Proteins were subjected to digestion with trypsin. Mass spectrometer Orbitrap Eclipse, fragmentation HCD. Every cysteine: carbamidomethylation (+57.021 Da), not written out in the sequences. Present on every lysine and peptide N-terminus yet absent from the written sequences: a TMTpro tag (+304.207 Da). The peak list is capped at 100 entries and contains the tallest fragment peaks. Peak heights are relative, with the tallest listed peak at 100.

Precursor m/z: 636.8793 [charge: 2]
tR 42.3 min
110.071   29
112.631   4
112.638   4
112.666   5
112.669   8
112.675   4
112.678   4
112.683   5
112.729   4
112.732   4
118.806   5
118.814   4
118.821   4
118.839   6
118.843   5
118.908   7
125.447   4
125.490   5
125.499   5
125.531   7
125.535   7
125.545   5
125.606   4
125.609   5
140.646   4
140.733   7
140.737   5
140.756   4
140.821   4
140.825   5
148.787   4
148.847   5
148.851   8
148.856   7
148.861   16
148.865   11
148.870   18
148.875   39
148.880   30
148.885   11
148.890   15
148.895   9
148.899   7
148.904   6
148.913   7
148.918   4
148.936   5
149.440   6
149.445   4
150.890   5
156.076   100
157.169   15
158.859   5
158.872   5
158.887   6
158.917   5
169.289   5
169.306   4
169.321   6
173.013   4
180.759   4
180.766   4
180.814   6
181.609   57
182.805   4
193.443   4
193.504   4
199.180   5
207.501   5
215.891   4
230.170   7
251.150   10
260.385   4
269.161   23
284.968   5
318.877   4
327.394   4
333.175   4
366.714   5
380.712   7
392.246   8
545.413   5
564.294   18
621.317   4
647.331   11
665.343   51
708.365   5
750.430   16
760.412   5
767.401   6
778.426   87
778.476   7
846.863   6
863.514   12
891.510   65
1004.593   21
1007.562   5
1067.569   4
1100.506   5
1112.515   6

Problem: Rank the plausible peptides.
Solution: SGDTLLLLH
Assignment confidence: confident, 99%
Could also be: -

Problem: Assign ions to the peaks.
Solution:
156.076,y1
778.426,b5
891.510,b6
665.343,b4
110.071,immonium H
269.161,y2
1004.593,b7
564.294,b3
750.430,a5
863.514,a6
647.331,b4-H2O
251.150,y2-H2O
392.246,b1
760.412,b5-H2O

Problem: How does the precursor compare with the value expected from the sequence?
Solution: Theory gives m/z 636.8778; the error is then +2.4 ppm.

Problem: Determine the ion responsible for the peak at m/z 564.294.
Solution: m/z 564.294: b3, the first 3 residues (SGD), charge 1+.

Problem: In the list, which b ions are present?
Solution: b1, b3, b4, b5, b6 and b7.